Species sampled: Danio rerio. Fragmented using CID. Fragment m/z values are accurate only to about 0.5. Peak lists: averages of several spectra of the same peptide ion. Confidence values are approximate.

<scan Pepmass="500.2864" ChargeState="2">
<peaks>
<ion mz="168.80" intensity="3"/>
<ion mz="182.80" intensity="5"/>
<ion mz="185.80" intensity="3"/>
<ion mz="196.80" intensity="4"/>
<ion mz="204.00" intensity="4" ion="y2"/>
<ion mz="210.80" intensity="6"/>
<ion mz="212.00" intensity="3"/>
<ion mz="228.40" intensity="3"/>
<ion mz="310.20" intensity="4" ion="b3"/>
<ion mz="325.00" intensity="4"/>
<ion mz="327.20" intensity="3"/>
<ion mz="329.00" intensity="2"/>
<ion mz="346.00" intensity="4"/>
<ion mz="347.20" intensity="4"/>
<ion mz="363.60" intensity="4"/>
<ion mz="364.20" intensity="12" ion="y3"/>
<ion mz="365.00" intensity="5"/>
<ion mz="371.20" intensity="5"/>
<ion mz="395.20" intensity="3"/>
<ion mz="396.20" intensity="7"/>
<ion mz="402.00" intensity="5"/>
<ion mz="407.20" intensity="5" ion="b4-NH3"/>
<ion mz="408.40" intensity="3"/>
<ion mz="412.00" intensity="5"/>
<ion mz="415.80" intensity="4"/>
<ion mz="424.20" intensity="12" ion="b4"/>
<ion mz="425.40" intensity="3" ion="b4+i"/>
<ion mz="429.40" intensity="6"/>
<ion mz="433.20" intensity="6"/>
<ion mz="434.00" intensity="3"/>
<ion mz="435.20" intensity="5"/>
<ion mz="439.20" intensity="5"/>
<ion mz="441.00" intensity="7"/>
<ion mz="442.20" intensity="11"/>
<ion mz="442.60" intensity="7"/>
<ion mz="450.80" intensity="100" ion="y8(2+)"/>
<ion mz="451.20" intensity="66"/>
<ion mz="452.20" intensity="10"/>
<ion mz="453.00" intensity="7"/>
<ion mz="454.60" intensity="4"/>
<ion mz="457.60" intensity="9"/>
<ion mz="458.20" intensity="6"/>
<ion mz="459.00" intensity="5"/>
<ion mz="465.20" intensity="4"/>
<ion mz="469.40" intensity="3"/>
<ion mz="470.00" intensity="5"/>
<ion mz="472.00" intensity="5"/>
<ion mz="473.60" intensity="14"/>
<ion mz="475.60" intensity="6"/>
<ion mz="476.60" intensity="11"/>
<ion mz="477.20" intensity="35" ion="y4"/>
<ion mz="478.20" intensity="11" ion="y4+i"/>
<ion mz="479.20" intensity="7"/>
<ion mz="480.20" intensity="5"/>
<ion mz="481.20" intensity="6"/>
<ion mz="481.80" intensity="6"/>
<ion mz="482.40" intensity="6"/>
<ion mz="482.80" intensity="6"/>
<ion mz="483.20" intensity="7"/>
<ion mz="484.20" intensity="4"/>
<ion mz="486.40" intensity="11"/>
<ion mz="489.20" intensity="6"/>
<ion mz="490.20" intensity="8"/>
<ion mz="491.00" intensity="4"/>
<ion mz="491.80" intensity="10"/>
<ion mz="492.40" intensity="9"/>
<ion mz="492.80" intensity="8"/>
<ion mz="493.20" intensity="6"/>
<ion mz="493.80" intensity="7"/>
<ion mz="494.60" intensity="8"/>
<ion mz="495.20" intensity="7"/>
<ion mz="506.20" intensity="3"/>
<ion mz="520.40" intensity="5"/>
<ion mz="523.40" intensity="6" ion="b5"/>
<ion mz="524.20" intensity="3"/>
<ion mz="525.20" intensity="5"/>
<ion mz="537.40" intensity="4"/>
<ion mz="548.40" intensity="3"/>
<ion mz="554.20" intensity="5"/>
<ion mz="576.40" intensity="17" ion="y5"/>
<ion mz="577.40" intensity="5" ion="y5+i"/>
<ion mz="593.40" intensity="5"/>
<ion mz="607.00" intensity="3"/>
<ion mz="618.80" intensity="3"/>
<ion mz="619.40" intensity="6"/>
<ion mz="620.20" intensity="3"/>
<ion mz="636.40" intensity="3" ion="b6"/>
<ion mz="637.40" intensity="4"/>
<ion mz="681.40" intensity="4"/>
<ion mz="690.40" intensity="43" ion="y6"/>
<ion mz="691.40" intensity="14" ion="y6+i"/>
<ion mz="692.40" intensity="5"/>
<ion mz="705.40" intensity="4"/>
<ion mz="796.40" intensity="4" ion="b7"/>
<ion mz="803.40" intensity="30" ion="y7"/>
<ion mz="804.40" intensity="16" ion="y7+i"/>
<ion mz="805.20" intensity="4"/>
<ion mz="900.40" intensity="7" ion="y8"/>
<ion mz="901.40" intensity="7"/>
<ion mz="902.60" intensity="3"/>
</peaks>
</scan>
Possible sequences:
1. VPLNVLC(cam)GK, probability 99%
Share of listed intensity explained: 40%
Backbone bonds with an ion: 7 of 8